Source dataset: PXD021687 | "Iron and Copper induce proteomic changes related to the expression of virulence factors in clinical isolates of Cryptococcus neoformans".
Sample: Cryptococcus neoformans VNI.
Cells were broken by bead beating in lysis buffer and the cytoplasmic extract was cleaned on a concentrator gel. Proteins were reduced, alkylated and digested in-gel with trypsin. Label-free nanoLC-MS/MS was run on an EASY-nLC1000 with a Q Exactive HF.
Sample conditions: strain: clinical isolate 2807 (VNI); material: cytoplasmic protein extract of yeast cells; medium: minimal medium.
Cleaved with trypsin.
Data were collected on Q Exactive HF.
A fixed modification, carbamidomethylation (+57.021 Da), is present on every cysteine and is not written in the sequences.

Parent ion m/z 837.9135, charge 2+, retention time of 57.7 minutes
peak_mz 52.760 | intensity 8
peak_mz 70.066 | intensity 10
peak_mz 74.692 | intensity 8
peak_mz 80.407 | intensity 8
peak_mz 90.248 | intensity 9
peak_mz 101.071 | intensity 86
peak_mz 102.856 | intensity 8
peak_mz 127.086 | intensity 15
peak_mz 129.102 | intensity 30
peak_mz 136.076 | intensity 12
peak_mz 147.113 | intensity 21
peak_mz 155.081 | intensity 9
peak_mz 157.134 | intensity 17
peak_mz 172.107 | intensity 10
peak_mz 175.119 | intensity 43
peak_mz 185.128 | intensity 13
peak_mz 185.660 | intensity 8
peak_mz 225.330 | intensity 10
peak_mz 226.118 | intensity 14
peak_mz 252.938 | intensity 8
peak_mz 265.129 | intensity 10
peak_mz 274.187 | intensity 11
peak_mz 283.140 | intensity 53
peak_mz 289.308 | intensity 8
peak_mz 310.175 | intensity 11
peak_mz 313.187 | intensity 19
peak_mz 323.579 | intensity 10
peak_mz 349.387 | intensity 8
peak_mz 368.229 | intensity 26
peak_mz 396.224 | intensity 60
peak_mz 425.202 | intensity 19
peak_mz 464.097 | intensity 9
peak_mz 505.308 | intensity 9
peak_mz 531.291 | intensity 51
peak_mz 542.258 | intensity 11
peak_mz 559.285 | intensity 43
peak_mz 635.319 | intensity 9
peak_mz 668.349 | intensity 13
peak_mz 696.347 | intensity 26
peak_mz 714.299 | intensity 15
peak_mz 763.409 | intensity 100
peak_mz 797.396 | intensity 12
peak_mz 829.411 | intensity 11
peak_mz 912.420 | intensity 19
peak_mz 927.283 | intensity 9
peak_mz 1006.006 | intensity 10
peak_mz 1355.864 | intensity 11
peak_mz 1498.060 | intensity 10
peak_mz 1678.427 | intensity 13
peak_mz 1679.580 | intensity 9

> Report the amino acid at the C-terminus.
R, that is, arginine.

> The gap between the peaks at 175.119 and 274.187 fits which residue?
The gap comes to 99.068. The residue that fits is valine (V), residue mass 99.068.

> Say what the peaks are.
P immonium = 70.07, Q immonium = 101.07, a2 = 127.09, Y immonium = 136.08, b2 = 155.08, y1 = 175.12, PQ internal = 226.12, b3-H2O = 265.13, y2 = 274.19, b3 = 283.14, a4 = 368.23, b4 = 396.22, a5 = 531.29, b5-NH3 = 542.26, b5 = 559.29, a6 = 668.35, b6 = 696.35, y7 = 763.41, b7 = 797.40, b8 = 912.42

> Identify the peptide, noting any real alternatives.
GPQLYHTDPSGTFVR (99%)

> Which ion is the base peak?
Peak m/z 763.409 -> y7: the last 7 residues (PSGTFVR), charge 1+.

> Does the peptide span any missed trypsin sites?
Missed cleavages: none.

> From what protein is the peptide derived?
Proteasome subunit alpha type (CNAG_05475, J9VWU5), residues 151 to 165.